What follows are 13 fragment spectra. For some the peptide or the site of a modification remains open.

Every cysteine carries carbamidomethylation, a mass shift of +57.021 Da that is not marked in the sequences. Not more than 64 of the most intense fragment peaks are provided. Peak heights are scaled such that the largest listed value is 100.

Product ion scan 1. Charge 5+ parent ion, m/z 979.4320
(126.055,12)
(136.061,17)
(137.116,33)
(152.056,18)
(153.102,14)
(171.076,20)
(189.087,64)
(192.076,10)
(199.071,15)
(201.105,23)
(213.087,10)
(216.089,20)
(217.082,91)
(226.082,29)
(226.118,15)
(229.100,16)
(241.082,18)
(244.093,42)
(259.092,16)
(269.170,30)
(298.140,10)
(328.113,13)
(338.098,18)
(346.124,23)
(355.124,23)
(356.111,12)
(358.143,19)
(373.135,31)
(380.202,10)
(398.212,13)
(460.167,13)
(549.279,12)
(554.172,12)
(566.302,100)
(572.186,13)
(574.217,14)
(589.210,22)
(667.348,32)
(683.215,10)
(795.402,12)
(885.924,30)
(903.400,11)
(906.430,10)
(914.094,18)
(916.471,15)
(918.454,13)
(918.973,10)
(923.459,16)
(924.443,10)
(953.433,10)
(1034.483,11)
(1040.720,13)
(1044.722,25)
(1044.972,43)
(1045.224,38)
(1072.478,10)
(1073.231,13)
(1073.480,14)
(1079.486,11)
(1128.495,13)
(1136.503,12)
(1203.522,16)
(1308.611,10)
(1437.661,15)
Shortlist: no peptide assigned

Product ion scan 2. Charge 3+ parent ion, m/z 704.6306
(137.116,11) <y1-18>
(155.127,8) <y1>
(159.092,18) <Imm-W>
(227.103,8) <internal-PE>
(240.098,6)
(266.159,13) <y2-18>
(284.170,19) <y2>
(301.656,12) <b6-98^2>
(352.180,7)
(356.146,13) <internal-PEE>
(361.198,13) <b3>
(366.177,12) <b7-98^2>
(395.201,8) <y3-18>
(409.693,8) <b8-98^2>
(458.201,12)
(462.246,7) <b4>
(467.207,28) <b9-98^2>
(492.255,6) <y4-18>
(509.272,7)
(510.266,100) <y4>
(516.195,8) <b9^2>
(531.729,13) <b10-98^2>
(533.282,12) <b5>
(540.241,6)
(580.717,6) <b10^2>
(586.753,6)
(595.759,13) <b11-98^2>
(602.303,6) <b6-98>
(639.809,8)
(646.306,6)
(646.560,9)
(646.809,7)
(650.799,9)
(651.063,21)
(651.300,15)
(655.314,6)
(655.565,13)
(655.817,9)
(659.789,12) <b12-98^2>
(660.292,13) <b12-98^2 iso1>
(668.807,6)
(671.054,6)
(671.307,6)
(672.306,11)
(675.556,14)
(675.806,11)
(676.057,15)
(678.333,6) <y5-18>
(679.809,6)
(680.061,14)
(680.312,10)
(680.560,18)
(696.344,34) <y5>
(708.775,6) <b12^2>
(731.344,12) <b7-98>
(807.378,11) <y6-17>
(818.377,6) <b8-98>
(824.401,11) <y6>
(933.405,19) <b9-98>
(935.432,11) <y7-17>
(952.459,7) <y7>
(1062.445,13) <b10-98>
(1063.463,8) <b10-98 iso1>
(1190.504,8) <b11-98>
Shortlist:
* R[+10.0083]GHTAS[+79.9663]ESDEQQWPEEK[+8.0142]	0.98
Chemical formula: C71[13C]12H125N20[15N]6O36P
Mass error: -0.6 ppm
Protein: Sister chromatid cohesion protein PDS5 homolog B (PDS5B, Q9NTI5)
Residues: 1252-1268

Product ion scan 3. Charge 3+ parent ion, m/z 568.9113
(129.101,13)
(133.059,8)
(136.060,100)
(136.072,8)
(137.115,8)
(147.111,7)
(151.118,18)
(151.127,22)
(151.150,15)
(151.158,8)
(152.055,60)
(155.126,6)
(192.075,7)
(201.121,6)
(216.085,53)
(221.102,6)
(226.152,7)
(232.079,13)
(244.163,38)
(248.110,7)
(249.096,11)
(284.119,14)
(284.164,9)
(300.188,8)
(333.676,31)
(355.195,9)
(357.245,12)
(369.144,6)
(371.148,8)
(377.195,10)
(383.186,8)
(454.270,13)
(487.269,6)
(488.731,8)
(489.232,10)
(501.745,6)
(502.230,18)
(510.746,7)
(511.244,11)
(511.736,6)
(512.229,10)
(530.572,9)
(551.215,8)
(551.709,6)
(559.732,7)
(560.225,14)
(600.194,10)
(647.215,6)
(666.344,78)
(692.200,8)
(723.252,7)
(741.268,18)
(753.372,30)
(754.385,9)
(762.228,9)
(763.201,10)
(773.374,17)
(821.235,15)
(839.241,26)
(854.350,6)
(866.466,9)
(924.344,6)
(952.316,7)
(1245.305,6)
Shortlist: no reliable match

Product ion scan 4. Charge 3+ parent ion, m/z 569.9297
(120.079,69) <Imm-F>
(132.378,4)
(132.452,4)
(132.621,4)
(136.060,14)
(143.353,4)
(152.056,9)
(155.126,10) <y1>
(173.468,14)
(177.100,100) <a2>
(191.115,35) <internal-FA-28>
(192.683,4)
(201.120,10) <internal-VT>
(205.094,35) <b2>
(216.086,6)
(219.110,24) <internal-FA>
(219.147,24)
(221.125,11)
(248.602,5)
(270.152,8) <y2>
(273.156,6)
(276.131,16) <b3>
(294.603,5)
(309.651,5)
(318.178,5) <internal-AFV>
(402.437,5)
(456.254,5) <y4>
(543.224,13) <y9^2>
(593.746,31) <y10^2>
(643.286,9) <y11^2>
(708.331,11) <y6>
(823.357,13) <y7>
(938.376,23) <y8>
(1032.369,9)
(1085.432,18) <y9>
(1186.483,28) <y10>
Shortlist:
* GFAFVTFDDHDSVDK[+8.0142]	0.99
Chemical formula: C71[13C]6H106N16[15N]2O26
Mass error: +0.3 ppm

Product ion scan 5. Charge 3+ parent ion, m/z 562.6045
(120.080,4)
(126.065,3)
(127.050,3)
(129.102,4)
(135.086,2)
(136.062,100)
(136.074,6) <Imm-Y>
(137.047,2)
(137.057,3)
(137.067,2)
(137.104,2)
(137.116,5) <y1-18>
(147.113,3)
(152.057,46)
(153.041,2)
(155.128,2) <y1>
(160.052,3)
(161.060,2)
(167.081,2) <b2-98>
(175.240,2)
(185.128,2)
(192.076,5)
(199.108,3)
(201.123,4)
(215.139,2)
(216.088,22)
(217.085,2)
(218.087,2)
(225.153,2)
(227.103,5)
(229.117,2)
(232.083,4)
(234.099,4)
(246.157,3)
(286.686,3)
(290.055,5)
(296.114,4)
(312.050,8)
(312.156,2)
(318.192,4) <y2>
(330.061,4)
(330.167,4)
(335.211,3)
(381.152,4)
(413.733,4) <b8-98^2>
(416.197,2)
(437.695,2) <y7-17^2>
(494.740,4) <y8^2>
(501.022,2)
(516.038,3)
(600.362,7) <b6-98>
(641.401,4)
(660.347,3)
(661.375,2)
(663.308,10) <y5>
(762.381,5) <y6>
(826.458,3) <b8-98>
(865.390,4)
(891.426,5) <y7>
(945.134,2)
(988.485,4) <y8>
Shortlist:
* S[+79.9663]PSK[+8.0142]PLPEVTDEYK[+8.0142]	0.85
* SPS[+79.9663]K[+8.0142]PLPEVTDEYK[+8.0142]	0.10
Chemical formula: C59[13C]12H113N12[15N]4O28P
Mass error: -0.9 ppm
Protein: Lupus La protein (SSB, P05455)
Residues: 92-105

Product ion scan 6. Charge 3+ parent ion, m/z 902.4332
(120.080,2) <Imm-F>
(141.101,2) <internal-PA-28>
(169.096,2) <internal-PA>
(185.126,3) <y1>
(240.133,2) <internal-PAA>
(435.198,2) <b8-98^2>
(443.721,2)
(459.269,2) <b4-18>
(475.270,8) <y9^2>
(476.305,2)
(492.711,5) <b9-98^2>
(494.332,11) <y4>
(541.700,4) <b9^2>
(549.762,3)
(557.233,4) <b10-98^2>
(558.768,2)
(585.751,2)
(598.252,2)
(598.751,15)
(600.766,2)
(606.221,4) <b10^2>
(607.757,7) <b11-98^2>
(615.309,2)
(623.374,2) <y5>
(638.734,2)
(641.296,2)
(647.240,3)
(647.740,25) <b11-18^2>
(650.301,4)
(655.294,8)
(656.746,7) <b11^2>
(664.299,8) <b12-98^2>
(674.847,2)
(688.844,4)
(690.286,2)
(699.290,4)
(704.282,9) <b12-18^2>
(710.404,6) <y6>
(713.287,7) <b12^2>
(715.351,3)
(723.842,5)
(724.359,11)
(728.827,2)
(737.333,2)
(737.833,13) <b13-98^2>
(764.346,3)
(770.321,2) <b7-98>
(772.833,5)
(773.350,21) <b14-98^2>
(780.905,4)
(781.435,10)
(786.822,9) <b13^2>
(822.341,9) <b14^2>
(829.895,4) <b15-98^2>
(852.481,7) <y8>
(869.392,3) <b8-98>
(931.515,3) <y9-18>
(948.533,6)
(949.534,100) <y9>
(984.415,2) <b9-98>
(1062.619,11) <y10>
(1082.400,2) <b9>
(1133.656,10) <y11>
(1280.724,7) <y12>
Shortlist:
* R[+10.0083]R[+10.0083]GSS[+79.9663]GS[+79.9663]VDETLFALPAASEPVIR[+10.0083]	0.65
* R[+10.0083]R[+10.0083]GS[+79.9663]S[+79.9663]GSVDETLFALPAASEPVIR[+10.0083]	0.20
* R[+10.0083]R[+10.0083]GS[+79.9663]SGS[+79.9663]VDETLFALPAASEPVIR[+10.0083]	0.15
Protein: Reticulon-4 (RTN4, Q9NQC3)
Residues: 178-201

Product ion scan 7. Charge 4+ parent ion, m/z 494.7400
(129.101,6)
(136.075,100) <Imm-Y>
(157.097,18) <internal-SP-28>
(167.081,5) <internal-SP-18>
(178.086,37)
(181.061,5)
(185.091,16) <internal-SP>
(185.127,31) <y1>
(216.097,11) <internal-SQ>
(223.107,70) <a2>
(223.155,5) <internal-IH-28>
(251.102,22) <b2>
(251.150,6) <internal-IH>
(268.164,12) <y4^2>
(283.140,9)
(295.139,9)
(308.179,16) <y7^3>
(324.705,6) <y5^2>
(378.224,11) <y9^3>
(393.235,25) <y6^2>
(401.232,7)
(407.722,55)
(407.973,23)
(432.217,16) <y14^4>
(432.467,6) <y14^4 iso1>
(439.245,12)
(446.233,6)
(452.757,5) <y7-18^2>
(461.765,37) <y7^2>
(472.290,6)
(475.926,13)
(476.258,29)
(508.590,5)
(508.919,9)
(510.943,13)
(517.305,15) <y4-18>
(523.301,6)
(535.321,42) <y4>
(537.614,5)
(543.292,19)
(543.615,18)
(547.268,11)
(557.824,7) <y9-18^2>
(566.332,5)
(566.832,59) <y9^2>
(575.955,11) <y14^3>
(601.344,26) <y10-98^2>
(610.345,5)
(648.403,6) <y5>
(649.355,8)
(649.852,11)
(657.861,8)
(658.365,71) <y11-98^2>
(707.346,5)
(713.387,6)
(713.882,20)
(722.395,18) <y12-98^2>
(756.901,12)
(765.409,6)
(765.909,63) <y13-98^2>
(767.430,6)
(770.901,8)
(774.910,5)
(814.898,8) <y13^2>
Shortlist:
* YSPSQNS[+79.9663]PIHHIPSR[+10.0083]R[+10.0083]	0.99
Chemical formula: C69[13C]12H127N20[15N]8O27P
Mass error: -1.0 ppm
Protein: Bcl-2-associated transcription factor 1 (BCLAF1, Q9NYF8)
Residues: 284-299

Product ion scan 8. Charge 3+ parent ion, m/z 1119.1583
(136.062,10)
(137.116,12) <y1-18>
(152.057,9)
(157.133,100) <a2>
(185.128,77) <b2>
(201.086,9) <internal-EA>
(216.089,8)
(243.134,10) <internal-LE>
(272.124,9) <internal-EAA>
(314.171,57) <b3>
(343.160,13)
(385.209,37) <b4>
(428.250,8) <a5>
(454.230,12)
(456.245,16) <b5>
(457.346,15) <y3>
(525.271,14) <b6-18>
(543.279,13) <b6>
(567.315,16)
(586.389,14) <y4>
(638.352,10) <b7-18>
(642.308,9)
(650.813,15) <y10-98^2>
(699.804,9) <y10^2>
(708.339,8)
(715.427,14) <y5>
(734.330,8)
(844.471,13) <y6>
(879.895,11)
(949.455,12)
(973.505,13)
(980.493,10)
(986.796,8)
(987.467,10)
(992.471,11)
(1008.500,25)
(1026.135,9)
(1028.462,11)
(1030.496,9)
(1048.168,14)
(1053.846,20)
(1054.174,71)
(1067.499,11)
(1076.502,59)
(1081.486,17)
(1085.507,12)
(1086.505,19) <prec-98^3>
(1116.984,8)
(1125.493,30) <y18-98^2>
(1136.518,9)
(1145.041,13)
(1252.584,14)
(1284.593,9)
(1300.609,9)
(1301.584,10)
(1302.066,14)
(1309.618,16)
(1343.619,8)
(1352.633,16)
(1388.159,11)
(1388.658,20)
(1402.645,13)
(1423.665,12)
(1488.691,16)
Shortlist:
* ALEAASLSQHPPSLCIS[+79.9663]DS[+79.9663]EEEEEER[+10.0083]K[+8.0142]K[+8.0142]	0.50
* ALEAASLSQHPPS[+79.9663]LCISDS[+79.9663]EEEEEER[+10.0083]K[+8.0142]K[+8.0142]	0.45
Protein: Ribosomal RNA-processing protein 8 (RRP8, O43159)
Residues: 46-73

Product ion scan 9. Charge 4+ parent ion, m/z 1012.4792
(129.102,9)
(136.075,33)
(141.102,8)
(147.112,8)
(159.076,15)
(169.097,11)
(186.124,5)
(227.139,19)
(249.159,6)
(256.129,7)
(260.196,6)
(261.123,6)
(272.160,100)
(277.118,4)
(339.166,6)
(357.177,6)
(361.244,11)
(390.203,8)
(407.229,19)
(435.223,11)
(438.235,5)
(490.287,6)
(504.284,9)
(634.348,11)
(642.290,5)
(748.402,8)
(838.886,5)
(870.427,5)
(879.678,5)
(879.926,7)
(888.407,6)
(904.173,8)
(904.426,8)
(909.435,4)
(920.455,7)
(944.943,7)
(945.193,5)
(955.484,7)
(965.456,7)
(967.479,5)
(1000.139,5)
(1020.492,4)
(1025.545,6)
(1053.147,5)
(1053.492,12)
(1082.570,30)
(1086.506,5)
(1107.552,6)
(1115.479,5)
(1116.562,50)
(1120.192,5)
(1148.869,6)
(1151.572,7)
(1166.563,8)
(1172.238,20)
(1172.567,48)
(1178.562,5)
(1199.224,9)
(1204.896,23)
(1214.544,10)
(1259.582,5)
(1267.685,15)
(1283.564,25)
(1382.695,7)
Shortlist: unknown

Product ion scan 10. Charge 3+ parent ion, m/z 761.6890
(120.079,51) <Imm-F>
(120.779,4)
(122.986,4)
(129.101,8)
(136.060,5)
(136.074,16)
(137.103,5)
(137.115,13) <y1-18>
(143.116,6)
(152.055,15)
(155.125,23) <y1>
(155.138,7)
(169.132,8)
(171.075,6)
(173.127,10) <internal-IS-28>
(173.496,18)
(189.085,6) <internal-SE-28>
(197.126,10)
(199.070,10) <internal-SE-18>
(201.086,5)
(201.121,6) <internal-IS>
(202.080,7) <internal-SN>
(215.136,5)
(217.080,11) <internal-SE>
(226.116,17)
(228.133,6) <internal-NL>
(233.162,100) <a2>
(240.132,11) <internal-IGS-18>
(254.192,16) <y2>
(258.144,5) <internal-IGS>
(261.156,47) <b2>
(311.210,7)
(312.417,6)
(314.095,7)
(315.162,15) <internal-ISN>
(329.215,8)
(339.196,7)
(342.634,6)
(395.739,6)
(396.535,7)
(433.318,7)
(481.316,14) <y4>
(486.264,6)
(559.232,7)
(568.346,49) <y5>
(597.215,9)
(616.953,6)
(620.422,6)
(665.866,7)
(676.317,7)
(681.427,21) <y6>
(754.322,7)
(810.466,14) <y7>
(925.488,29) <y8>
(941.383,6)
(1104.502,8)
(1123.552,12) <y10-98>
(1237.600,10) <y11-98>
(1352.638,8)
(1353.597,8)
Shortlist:
* FIIGSVSEDNS[+79.9663]EDEISNLVK[+8.0142]	0.80
* FIIGS[+79.9663]VSEDNSEDEISNLVK[+8.0142]	0.10
* FIIGSVS[+79.9663]EDNSEDEISNLVK[+8.0142]	0.10
Protein: Acetyl-CoA carboxylase 1 (ACACA, Q13085)
Residues: 19-38

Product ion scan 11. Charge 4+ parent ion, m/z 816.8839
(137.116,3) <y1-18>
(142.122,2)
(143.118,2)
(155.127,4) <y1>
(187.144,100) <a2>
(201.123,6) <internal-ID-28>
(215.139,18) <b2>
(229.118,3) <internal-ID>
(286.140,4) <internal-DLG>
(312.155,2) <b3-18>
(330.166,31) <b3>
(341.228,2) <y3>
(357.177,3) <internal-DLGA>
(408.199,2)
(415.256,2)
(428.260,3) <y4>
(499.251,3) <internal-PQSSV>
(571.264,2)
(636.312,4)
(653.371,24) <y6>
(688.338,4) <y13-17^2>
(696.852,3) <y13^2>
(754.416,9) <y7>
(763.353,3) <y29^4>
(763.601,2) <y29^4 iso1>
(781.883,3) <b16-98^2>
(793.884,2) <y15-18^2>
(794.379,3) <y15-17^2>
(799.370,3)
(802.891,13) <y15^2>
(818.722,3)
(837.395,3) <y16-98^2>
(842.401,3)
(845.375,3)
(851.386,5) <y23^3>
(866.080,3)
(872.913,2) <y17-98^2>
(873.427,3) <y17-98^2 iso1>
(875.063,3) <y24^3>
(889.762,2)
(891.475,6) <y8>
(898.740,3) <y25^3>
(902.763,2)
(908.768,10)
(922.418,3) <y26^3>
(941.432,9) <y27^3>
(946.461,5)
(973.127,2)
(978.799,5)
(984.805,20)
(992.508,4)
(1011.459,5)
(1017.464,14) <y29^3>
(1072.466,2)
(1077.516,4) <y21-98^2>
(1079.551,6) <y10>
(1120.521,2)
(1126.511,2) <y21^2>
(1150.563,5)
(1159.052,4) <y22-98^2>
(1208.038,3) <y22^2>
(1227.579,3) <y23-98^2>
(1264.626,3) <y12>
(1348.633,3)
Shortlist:
* TIDLGAAAHYTGDK[+8.0142]AS[+79.9663]PDQNASTHTPQSSVK[+8.0142]	0.98
Chemical formula: C121[13C]12H211N36[15N]4O53P
Mass error: -0.1 ppm
Protein: Clathrin interactor 1 (CLINT1, Q14677)
Residues: 284-314

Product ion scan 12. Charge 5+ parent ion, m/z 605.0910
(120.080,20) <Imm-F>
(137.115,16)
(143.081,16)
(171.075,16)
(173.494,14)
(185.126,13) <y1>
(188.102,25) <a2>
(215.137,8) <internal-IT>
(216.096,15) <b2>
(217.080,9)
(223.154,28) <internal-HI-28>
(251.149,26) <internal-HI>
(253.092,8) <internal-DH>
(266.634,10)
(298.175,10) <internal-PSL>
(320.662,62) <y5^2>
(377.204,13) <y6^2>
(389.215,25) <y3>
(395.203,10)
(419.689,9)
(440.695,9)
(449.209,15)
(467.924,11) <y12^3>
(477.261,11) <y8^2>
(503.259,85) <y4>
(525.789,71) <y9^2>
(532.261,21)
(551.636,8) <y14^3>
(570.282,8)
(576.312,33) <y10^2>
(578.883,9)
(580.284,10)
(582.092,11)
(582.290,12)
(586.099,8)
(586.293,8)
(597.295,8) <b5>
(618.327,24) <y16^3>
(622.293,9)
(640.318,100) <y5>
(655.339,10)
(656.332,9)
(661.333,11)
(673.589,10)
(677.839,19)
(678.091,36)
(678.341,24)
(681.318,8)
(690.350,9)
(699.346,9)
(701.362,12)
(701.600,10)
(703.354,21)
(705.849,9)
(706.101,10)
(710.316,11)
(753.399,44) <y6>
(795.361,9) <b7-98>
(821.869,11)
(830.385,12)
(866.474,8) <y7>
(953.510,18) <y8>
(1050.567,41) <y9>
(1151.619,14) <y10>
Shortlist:
* NTSR[+10.0083]QES[+79.9663]FEAEK[+8.0142]DHITPSLLHNGFR[+10.0083]	0.85
* NTS[+79.9663]R[+10.0083]QESFEAEK[+8.0142]DHITPSLLHNGFR[+10.0083]	0.15
Chemical formula: C107[13C]18H194N29[15N]10O45P
Mass error: +1.7 ppm
Protein: Zinc finger protein 592 (ZNF592, Q92610)
Residues: 72-96

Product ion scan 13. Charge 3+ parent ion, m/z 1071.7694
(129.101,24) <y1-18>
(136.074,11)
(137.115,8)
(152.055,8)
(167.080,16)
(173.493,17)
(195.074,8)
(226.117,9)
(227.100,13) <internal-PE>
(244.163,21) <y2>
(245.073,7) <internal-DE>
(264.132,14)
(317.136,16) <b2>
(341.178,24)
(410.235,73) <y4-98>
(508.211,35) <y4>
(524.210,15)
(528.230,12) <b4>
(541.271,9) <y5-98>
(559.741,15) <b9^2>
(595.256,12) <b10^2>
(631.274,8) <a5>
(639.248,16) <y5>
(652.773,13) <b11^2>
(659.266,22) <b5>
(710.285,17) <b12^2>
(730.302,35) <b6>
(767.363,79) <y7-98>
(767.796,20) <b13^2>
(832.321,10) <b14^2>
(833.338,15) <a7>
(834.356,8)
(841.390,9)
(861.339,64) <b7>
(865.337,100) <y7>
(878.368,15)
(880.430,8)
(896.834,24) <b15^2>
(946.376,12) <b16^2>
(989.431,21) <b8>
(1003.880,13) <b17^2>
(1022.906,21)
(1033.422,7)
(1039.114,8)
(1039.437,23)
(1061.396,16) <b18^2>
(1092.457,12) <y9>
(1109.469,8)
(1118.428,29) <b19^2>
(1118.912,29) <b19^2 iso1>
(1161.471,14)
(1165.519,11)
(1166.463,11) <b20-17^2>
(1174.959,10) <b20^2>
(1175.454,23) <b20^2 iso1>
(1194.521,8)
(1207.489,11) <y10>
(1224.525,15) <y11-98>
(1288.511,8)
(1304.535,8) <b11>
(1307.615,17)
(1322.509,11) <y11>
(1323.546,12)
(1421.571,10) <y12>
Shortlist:
* RCPNMAMKEADDDEEVDDNIPEMPS[+79.9663]PK	0.99
Chemical formula: C126H202N35O53PS4
Mass error: +1.7 ppm
Protein: DNA (cytosine-5)-methyltransferase 1 (DNMT1, P26358)
Residues: 690-716

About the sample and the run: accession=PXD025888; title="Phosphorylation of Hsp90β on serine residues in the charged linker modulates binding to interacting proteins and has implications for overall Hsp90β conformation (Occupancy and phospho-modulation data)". Taxon: Homo sapiens. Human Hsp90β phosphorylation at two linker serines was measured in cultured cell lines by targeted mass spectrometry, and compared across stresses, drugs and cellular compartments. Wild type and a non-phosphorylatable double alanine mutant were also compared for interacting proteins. The mass spectrometer used for acquisition was Orbitrap Fusion.